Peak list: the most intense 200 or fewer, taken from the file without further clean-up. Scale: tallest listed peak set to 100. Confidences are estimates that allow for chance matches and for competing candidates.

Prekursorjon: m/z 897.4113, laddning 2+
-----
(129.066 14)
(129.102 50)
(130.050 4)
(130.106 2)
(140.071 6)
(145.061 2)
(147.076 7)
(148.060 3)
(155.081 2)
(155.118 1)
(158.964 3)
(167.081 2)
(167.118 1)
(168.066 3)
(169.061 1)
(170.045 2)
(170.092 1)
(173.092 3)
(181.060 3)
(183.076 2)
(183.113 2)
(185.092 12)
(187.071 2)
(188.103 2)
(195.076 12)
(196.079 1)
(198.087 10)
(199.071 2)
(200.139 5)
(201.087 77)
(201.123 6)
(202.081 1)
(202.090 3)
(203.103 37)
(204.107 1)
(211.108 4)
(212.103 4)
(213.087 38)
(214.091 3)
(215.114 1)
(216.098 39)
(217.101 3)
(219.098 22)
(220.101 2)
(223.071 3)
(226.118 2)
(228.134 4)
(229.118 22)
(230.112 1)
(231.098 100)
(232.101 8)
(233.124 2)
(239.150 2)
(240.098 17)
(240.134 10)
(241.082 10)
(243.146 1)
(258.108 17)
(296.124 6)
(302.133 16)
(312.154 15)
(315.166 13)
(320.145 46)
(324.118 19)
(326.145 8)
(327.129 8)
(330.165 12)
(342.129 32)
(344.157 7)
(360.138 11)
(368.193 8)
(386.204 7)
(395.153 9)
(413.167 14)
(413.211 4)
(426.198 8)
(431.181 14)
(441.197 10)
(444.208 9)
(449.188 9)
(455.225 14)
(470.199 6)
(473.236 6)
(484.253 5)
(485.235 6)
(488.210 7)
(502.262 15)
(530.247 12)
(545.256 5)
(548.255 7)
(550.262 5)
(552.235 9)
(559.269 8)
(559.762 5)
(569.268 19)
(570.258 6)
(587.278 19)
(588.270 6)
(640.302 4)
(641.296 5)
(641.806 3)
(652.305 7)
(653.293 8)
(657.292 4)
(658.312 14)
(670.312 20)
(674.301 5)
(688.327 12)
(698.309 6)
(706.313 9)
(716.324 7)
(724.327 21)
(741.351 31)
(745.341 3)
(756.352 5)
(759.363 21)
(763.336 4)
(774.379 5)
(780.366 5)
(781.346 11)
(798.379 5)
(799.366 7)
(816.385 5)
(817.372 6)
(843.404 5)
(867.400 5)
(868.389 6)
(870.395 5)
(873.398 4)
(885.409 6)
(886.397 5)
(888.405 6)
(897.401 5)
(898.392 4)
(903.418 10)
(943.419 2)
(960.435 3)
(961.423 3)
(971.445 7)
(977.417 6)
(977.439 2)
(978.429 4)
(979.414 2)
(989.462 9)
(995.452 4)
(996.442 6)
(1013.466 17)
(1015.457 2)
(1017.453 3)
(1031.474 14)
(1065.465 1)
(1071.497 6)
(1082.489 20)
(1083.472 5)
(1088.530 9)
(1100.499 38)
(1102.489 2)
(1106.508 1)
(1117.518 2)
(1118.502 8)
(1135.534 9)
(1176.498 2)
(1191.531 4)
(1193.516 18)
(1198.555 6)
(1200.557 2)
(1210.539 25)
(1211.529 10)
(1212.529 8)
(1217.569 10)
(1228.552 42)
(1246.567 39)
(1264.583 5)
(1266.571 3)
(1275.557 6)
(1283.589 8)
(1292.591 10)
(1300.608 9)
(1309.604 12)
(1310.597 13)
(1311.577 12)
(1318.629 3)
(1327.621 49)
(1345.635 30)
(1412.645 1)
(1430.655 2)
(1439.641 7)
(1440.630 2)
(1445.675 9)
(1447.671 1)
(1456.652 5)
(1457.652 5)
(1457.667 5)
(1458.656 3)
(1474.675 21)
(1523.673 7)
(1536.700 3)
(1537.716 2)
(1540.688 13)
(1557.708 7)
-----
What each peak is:
* 219.098 = y2 +EA
* 320.145 = y3 +T
* 449.188 = y4 +E
* 548.255 = y5 +V
* 1536.700 = y15
* 258.108 = b2 +EQ
* 386.204 = b3 +K
* 473.236 = b4 +S
* 587.278 = b5 +N
* 688.327 = b6 +T
* 759.363 = b7 +A
* 816.385 = b8 +G
* 903.418 = b9 +S
* 1031.474 = b10 +Q
* 1118.502 = b11 +S
* 559.762 = b11++
* 1246.567 = b12 +Q
* 1345.635 = b13 +V
* 1474.675 = b14 +E
* 201.087 = y2-H2O
* 302.133 = y3-H2O
* 431.181 = y4-H2O
* 530.247 = y5-H2O
* 745.341 = y7-H2O
* 873.398 = y8-H2O
* 960.435 = y9-H2O
* 1017.453 = y10-H2O
* 240.098 = b2-H2O
* 241.082 = b2-NH3
* 368.193 = b3-H2O
* 455.225 = b4-H2O
* 569.268 = b5-H2O
* 570.258 = b5-NH3
* 670.312 = b6-H2O
* 741.351 = b7-H2O
* 798.379 = b8-H2O
* 885.409 = b9-H2O
* 886.397 = b9-NH3
* 1013.466 = b10-H2O
* 1100.499 = b11-H2O
* 1228.552 = b12-H2O
* 1327.621 = b13-H2O
* 1457.652 = b14-NH3
* 1557.708 = b15-H2O
* 230.112 = a2
* 888.405 = p-H2O++
* 129.066 = int(AG)
* 145.061 = int(GS)
* 155.081 = int(TA-H2O)
* 173.092 = int(TA)
* 188.103 = int(NT-CO)
* 198.087 = int(NT-H2O)
* 200.139 = int(QV-CO)
* 201.123 = int(VE-CO)
* 202.081 = int(SN)
* 203.103 = int(ET-CO)
* 211.108 = int(VE-H2O)
* 213.087 = int(ET-H2O)
* 216.098 = int(NT)
* 228.134 = int(QV)
* 229.118 = int(VE)
* 231.098 = int(ET)
* 312.154 = int(VET-H2O)
* 315.166 = int(SQV)
* 326.145 = int(QSQ-H2O)
* 330.165 = int(VET)
* 342.129 = int(ETE-H2O)
* 344.157 = int(QSQ)
* 360.138 = int(ETE)
* 444.208 = int(SQVE)
* 202.090 = y2-H2O isotope
* 204.107 = int(ET-CO) isotope
* 214.091 = int(ET-H2O) isotope
* 217.101 = int(NT) isotope
* 220.101 = y2 isotope
* 232.101 = int(ET) isotope
* 1458.656 = b14-NH3 isotope
* 1537.716 = y15 isotope
Candidate: EQKSNTAGSQSQVETEA
Confidence in the match: 99%
Error: +0.3 ppm; Matched intensity: 60%; Bonds covered: 14 of 16; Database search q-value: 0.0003; Taxon: Homo sapiens; Order not shown by the fragments: E1-Q2, E16-A17

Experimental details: Source organism: Homo sapiens. Sample conditions: strain: HEK 293T cells (expression host); material: purified recombinant Sgk3 protein; extract: GluC digest. Protease: Glu-C. Instrument: Q Exactive. Processing: isotope clusters collapsed and converted to charge 1; other peaks left as measured.